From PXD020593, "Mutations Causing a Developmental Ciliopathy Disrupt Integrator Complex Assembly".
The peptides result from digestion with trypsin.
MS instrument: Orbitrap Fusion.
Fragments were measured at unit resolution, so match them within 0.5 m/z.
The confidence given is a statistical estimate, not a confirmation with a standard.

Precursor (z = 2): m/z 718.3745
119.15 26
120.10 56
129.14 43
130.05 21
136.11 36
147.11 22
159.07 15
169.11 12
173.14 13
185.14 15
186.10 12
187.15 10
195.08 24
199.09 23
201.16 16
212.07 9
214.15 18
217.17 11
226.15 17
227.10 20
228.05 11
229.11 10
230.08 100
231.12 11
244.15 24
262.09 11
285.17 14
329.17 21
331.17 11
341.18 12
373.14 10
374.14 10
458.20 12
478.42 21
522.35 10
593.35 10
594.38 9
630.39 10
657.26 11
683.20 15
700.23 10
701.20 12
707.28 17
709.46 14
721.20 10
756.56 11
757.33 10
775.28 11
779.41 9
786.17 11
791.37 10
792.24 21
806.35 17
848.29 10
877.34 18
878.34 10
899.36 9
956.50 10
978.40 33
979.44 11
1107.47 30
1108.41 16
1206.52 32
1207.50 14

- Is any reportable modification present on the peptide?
  No, there is none to report.

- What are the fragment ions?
  y1 = 147.11, y3 = 331.17, y5 = 593.35, y6 = 707.28, y7 = 806.35, y8 = 877.34, y9 = 978.40, y10 = 1107.47, y11 = 1206.52, b2 = 230.08, b3 = 329.17, b4 = 458.20, y1-H2O = 129.14, b2-H2O = 212.07, prec-H2O++ = 709.46, F immonium = 120.10, y8 M+1 = 878.34, y9 M+1 = 979.44, y10 M+1 = 1108.41, y11 M+1 = 1207.50

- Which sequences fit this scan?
  TQVETAVNDFLAK, firm, 99%

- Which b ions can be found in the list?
  b2, b3 and b4.

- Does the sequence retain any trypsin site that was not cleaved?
  There are none.

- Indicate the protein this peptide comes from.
  Biorientation defective 1, isoform E (BOD1, A0A0B4KHZ9, Drosophila melanogaster), residues 41 to 53.

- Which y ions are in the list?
  y1, y3, y5, y6, y7, y8, y9, y10 and y11.